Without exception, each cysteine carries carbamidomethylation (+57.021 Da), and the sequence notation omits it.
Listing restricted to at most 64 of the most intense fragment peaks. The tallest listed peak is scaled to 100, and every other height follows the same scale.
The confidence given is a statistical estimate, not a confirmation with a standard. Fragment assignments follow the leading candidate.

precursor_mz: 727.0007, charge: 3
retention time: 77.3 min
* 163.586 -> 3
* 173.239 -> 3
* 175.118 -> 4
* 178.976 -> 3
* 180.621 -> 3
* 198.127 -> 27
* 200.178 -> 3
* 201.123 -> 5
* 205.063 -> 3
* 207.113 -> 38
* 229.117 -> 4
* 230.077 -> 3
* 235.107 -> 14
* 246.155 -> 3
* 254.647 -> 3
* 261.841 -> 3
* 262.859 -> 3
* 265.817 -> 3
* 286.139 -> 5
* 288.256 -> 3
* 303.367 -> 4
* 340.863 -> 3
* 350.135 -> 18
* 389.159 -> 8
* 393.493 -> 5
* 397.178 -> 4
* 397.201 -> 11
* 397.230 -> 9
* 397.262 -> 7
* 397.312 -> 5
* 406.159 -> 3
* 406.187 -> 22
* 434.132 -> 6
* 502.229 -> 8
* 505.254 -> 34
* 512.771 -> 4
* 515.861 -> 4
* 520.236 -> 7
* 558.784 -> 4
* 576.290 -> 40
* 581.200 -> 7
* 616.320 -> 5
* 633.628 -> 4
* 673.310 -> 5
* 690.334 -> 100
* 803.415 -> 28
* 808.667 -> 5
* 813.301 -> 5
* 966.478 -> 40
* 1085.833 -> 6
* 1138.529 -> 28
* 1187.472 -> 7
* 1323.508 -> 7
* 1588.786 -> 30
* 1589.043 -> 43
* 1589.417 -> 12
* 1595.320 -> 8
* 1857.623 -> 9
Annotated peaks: y1 = 175.118 | internal DL-28 = 201.123 | internal M(+15.99)G = 205.063 | a2 = 207.113 | internal DL = 229.117 | b2 = 235.107 | y2 = 246.155 | internal DLG = 286.139 | b3 = 350.135 | y3-17 = 389.159 | y3 = 406.187 | internal NM(+15.99)GD = 434.132 | b5-18 = 502.229 | y4 = 505.254 | b5 = 520.236 | y5 = 576.290 | y6-17 = 673.310 | y6 = 690.334 | y7 = 803.415 | y8 = 966.478 | y10 = 1138.529
Hits: {"SFDLGIFNM(+15.99)GDYINAVCAR": "99%"}
Modifications: oxidation on M9
Formula: C95H143N25O30S2
Calculated mass: 2177.9874 Da
Precursor error: -3.3 ppm
Share of listed intensity explained: 61%
Bonds covered: 12 of 18
Source protein: Alpha-1,4 glucan phosphorylase (A0A3Q0KNL7)
Location: 250-268
Protein's organism: Schistosoma mansoni
Order not fixed by the main ion series: S1-F2, L4-G5, I6-M9, G10-D11

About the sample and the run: Sample source (organism): Schistosoma mansoni. Reanalysis of shotgun proteomics data from dissected esophageal fragments of adult Schistosoma mansoni worms, aimed at characterising esophageal gland proteins (such as MEG proteins) as potential vaccine antigens. The original design compared esophageal fragments with the posterior male body as a reference proteome. Recorded for this sample: material: esophageal fragment of adult worm; time: adult, 45 days after mouse infection. Proteolytic enzyme: trypsin. Source instrument: Q Exactive HF.